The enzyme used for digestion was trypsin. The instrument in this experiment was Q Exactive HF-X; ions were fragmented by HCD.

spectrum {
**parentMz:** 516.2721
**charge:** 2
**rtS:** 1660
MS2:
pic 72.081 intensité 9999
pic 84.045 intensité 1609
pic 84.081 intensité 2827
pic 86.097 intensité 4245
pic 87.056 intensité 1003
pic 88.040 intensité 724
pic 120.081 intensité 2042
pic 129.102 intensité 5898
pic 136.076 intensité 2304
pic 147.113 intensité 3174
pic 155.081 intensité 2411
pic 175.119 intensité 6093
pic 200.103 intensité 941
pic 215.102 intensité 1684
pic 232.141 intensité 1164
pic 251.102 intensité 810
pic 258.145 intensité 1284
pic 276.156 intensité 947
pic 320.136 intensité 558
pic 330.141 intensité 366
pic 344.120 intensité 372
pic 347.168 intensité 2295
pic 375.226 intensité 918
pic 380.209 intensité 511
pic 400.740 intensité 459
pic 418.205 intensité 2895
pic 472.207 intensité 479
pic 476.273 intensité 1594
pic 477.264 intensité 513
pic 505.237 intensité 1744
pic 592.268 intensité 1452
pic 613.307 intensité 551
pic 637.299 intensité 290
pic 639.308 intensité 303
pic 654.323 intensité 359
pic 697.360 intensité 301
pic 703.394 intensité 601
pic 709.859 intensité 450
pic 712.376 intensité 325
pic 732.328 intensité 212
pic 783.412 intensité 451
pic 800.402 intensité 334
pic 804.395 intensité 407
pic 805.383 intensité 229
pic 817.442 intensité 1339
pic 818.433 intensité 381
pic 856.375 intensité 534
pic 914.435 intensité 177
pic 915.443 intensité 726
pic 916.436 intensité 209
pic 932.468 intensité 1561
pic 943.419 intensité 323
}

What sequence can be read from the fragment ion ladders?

Given a precursor m/z of 516.2721 and a charge of 2+, the neutral mass equals 1030.530 Da.

y fragments, read from the C-terminus, starting with one water and one proton (19.018):
y1 147.113: +128.095 = K
y2 276.156: +129.043 = E
y3 375.226: +99.070 = V
y4 476.273: +101.047 = T
y6 703.394: +227.121 = perhaps A + R, or L/I + N, or Q + V (order unknown)
y7 817.442: +114.048 = N
y8 932.468: +115.026 = D
The whole peptide (MH+) lies 99.07 above the last y ion, matching V

Combined: VDN{227.121}TVEK. These steps give only the mass of each gap.

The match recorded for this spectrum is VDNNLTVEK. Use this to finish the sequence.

227.121: NL, 227.127 by calculation
Peptide mass: 1030.529 Da (calculated).

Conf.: 0.99
Marked peaks: 72.08 imm V | 84.05 imm E-H2O | 84.08 imm K-NH3 | 86.10 imm L/I | 87.06 imm N | 88.04 imm D | 129.10 y1-H2O+ | 147.11 y1+ | 215.10 b2+ | 258.15 y2-H2O+ | 276.16 y2+ | 344.12 int(DNN) | 375.23 y3+ | 476.27 y4+ | 639.31 b6-H2O+ | 703.39 y6+ | 817.44 y7+ | 915.44 y8-NH3+ | 932.47 y8+